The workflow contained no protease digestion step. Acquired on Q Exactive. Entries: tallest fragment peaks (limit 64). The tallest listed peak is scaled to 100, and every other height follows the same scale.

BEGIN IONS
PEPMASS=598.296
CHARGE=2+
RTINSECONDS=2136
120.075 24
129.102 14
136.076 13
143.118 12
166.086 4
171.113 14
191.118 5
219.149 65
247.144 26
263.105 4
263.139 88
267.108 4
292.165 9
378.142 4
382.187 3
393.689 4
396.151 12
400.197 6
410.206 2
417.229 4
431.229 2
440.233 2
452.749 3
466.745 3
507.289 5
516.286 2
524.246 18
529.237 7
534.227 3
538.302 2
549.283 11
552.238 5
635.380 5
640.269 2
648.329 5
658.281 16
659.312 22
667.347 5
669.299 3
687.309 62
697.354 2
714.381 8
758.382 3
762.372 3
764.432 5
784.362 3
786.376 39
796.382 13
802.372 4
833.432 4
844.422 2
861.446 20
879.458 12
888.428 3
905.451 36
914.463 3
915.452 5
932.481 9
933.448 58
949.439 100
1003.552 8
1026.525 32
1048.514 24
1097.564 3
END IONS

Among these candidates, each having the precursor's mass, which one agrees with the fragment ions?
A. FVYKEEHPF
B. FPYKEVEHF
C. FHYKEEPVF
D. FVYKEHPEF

A, i.e. FVYKEEHPF.

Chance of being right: 0.99
Explained peaks:
136.076: imm. Y
166.086: y1
219.149: a2
247.144: b2
263.139: y2
267.108: int(EH)
292.165: int(YK)
378.142: int(EEH-H2O)
382.187: y3-H2O
393.689: y6++
396.151: int(EEH)
400.197: y3
410.206: b3
524.246: int(KEEH)
529.237: y4
538.302: b4
640.269: y5-H2O
658.281: y5
667.347: b5
786.376: y6
796.382: b6
905.451: a7
933.448: b7
949.439: y7
1048.514: y8